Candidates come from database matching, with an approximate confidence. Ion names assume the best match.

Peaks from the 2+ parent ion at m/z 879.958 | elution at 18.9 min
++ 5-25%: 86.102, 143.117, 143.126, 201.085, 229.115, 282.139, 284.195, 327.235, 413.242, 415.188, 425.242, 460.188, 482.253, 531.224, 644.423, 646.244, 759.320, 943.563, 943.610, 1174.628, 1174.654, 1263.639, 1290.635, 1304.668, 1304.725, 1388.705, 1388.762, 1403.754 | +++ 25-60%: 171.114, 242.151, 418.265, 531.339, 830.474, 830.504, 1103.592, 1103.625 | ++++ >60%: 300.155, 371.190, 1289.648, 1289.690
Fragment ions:
  300.16 b3
  371.19 b4
  1289.69 y12
  171.11 b2
  418.27 y4
  830.50 y8
  1103.63 y10
  143.12 a2
  943.56 y9
  1388.76 y13
  1174.65 y11
  413.24 int(LGEI)
  460.19 int(DAC(cam)L)
  282.14 b3-H2O
  644.42 y6
Leading candidate: AVEAVDAC(cam)LGEILSLAK
Conf.: 0.99
Modified residues: carbamidomethylation on C8
Calculated monoisotopic mass: 1757.9233 Da
Explained intensity: 49%
Backbone bonds with an ion: 10 of 16
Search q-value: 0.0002
Source protein: 2,3-bisphosphoglycerate-independent phosphoglycerate mutase (gpmI, P56196)
Residues: 400-416
Neutral mass: 1757.901 Da
Residues the ladder does not order: A1-V2, G10-E11, S14-K17

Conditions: Experimental condition: organism: Helicobacter pylori. The digestion used trypsin.